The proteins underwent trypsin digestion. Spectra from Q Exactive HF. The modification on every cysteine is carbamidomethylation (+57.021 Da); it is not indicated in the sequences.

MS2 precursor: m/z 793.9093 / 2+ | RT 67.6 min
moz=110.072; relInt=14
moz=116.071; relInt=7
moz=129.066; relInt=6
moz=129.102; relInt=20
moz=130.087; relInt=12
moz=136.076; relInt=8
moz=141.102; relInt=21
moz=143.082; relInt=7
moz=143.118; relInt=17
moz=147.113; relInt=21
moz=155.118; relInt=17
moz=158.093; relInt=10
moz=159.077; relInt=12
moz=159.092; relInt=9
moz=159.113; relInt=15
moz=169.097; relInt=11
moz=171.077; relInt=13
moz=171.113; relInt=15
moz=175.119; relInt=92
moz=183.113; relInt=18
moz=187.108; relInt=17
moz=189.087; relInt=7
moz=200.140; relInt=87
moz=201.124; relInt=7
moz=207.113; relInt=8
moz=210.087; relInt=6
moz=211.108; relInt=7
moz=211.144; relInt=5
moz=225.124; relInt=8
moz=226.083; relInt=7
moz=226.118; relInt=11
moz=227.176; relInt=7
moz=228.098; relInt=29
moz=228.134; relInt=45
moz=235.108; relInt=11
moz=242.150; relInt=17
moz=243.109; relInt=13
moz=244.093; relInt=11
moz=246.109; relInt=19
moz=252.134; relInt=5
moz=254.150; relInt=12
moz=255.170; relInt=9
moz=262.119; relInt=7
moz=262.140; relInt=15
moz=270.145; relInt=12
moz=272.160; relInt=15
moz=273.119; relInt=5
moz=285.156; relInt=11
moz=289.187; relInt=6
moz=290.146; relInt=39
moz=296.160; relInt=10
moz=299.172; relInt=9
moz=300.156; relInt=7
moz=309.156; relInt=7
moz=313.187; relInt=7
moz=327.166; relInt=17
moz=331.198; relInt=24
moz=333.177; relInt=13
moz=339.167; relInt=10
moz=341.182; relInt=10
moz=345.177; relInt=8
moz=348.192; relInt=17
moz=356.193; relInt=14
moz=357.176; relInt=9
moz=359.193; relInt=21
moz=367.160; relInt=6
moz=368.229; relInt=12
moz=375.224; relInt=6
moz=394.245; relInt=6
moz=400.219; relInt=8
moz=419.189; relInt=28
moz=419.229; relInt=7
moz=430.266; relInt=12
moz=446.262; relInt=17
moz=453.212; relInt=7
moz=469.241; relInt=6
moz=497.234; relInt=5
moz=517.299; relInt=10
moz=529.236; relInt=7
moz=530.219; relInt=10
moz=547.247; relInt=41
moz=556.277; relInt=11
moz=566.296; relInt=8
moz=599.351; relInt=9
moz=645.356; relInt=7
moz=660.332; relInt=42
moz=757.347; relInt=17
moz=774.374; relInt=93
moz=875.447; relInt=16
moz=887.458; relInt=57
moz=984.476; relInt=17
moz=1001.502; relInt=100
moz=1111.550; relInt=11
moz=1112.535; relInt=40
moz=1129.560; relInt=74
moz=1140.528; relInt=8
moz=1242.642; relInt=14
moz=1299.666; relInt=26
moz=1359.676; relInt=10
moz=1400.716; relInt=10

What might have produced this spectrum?
VSTGLQNLNLQEDR
ID confidence: 0.99

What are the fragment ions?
{"internal-GL-CO": 143.118, "y1-NH3": 158.093, "internal-TG": 159.077, "a2": 159.113, "b2-H2O": 169.097, "internal-ST-H2O": 171.077, "internal-GL": 171.113, "y1": 175.119, "b2": 187.108, "internal-ST": 189.087, "internal-STG-H2O": 228.098, "internal-LQ": 242.150, "internal-QN": 243.109, "internal-STG": 246.109, "internal-TGL-H2O": 254.150, "b3-H2O": 270.145, "internal-TGL": 272.160, "y2-NH3": 273.119, "y2": 290.146, "internal-GLQ": 299.172, "b4-H2O": 327.166, "b4": 345.177, "internal-STGL": 359.193, "internal-TGLQ": 400.219, "y3": 419.189, "y4-H2O": 529.236, "y4-NH3": 530.219, "y4": 547.247, "y9-H2O²⁺": 556.277, "y5": 660.332, "y6-NH3": 757.347, "y6": 774.374, "y7": 887.458, "y8-NH3": 984.476, "y8": 1001.502, "y9-H2O": 1111.550, "y9-NH3": 1112.535, "y9": 1129.560, "y10": 1242.642, "y11": 1299.666, "y12": 1400.716}
Apparently also in the isolation window: NIGADLQTEQALADK (2+), giving y1 147.113, b2 228.134, y2 262.140, b3 285.156, y3 333.177, b4 356.193, y4 446.262, y5 517.299, y6 645.356, y8 875.447, y13 1359.676